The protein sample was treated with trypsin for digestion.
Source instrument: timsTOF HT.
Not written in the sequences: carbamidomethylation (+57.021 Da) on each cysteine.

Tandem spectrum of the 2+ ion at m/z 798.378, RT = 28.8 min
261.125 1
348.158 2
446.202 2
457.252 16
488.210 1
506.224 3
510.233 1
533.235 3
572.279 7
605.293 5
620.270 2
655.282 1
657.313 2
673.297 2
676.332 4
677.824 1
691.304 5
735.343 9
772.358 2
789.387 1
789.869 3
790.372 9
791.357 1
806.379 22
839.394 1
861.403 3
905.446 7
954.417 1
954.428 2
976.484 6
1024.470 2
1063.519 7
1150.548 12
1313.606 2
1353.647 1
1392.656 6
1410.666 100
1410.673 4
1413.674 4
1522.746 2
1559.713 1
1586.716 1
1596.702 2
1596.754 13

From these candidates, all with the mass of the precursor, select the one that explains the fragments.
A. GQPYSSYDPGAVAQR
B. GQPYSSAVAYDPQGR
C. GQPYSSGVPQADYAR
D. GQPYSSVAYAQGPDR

The answer is B. Match counts for b and y ions: 9 for A, 18 for B, 9 for C and 13 for D.

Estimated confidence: 99%
What each peak is: 457.252 [y4], 572.279 [y5], 735.343 [y6], 806.379 [y7], 905.446 [y8], 976.484 [y9], 1063.519 [y10], 1150.548 [y11], 1313.606 [y12], 657.313 [y12^2], 1410.666 [y13], 446.202 [b4], 533.235 [b5], 620.270 [b6], 691.304 [b7], 790.372 [b8], 861.403 [b9], 1024.470 [b10], 1392.656 [y13-H2O], 673.297 [b7-H2O], 772.358 [b8-H2O], 789.869 [p-NH3^2], 261.125 [int(PY)], 348.158 [int(PYS)], 506.224 [int(PYSSA)], 605.293 [int(PYSSAV)]